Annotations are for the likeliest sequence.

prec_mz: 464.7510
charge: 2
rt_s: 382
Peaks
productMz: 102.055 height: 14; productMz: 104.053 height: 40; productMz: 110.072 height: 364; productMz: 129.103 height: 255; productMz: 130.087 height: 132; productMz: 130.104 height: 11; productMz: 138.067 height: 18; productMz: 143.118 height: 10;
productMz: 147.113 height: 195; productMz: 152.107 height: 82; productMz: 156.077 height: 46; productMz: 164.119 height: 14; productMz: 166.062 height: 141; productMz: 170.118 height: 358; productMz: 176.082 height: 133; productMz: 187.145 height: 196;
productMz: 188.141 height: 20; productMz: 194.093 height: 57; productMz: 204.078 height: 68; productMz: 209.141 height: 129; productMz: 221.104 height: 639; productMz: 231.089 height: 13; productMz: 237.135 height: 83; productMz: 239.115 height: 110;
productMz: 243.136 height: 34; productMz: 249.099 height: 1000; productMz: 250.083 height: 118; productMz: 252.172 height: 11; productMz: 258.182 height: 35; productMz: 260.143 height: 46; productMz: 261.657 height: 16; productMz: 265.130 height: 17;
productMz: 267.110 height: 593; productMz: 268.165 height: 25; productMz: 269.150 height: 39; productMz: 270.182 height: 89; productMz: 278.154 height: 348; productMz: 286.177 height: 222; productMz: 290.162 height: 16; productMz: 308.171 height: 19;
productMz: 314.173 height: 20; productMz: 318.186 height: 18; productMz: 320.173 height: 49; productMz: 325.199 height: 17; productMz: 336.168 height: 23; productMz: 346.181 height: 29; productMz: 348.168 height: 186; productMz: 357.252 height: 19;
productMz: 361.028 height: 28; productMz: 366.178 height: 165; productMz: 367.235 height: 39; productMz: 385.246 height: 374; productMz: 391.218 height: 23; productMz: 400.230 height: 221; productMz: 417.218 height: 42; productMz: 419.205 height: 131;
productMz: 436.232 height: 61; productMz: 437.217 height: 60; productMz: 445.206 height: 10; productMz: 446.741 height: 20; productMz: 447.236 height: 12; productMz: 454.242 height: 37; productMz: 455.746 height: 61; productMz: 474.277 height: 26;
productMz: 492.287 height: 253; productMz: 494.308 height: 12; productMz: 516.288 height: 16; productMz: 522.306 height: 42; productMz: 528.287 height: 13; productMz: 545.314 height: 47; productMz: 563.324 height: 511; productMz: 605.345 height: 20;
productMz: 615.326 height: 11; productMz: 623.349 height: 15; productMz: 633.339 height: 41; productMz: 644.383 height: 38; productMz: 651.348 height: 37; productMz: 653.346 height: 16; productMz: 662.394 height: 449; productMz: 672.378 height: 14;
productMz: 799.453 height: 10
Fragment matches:
y1+ +K 147.113
y2+ +M 278.154
y3+ +K(+86.04) 492.287
y4+ +A 563.324
y5+ +V 662.394
y6+ +H 799.453
y6++ 400.230
b2+ +EH 267.110
b3+ +V 366.178
b4+ +A 437.217
b5+ +K(+86.04) 651.348
y1-H2O+ 129.103
y1-NH3+ 130.087
y2-H2O+ 260.143
y3-H2O+ 474.277
y4-H2O+ 545.314
b2-H2O+ 249.099
b3-H2O+ 348.168
b4-H2O+ 419.205
b5-H2O+ 633.339
a1+ 102.055
a2+ 239.115
a5+ 623.349
prec-H2O++ 455.746
internal HV-CO 209.141
internal HV 237.135
internal AK(+86.04)-CO 258.182
internal AK(+86.04) 286.177
internal HVA 308.171
internal K(+86.04)M-CO 318.186
internal K(+86.04)M 346.181
internal VAK(+86.04) 385.246
internal AK(+86.04)M 417.218
internal VAK(+86.04)M 516.288
internal HVAK(+86.04) 522.306
M immonium 104.053
H immonium 110.072
Peptide candidates:
1) EHVAK(+86.04)MK: 0.90
PTMs: hydroxyisobutyrylation on K5
Formula: C40H69N11O12S
Calculated monoisotopic mass: 927.4848 Da
Precursor error: +2.9 ppm
Share of listed intensity explained: 70%
Backbone bonds with an ion: 6 of 6
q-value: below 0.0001
Measured neutral mass: 927.487 Da

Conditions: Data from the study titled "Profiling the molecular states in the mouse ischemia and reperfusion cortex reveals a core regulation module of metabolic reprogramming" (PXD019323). organism=Mus musculus. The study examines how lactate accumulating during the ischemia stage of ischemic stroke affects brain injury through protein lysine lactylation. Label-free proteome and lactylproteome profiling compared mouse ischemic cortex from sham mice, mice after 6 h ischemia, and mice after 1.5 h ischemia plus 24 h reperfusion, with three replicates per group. Protease: trypsin. Instrument and fragmentation method: Q Exactive Plus, HCD.